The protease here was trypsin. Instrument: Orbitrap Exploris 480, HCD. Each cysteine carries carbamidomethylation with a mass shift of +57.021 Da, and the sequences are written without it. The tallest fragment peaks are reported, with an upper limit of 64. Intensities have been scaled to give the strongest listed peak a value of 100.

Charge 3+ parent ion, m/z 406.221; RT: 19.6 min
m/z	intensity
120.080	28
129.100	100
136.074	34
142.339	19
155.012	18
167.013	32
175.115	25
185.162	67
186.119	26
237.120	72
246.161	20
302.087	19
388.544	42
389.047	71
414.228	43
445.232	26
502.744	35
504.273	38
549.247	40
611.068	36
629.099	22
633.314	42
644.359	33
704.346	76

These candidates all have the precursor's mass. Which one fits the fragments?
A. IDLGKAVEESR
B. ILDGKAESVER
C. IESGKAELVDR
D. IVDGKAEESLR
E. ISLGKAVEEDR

Answer: D
Ion matches (b and y): 0 for A, 0 for B, 0 for C, 5 for D and 0 for E.

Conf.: 0.99
Peak identities: 175.115 is y1 | 185.162 is a2 | 445.232 is y8 2+ | 502.744 is y9 2+ | 504.273 is y4 | 633.314 is y5 | 704.346 is y6